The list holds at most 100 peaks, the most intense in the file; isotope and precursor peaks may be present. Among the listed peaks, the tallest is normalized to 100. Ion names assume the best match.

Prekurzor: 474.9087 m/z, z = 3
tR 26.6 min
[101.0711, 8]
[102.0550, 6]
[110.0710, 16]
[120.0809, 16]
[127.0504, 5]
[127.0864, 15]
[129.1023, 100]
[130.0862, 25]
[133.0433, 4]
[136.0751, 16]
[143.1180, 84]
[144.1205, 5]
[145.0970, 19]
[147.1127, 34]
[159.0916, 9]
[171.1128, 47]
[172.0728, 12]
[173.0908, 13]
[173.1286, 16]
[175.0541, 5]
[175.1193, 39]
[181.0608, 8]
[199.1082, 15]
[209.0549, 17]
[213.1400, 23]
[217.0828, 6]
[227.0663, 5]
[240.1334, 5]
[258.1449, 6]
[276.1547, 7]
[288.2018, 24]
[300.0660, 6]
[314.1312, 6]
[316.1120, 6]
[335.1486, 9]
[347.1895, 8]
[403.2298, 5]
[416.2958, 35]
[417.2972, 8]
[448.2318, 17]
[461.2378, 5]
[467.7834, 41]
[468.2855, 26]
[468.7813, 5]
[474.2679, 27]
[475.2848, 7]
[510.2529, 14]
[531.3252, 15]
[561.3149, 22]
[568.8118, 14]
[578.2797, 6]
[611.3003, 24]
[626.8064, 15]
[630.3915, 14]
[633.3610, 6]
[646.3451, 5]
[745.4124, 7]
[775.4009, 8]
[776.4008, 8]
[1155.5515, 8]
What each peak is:
y1 +K 147.1127
y2 +E 276.1547
y3 +A 347.1895
y4 +Y 510.2529
y5 +T 611.3003
y10 1155.5515
y10(2+) 578.2797
y11(2+) +P 626.8064
b2 +AV 171.1128
y1-H2O 129.1023
y1-NH3 130.0862
y2-H2O 258.1449
y8-H2O(2+) 461.2378
b9-H2O(2+) 448.2318
a2 143.1180
int. DEA 316.1120
immonium E 102.0550
immonium Y 136.0751
a2 13C 144.1205
Shortlist: {"AVPTDEAKTYAEK": "confident, 99%"}
Molecular formula: C62H99N15O23
Theoretical neutral mass: 1421.7038 Da
Precursor error: +0.3 ppm
Matched intensity: 44%
Cleavages seen: 7 of 12
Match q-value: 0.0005
Source protein: Ras-related protein Rab-11A (DPMN_038394, A0A9D4MGM6)
Protein positions: 133-145
Taxon: Dreissena polymorpha
Measured neutral mass: 1421.704 Da
Residues the ladder does not order: A1-V2, T4-K8

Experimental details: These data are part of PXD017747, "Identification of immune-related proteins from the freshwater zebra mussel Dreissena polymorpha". The sample under study is from Dreissena polymorpha. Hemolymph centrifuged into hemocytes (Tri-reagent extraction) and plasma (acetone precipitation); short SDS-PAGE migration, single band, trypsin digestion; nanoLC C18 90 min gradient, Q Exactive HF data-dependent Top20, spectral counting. Proteins were proteolysed with trypsin. Acquisition instrument: Q Exactive HF.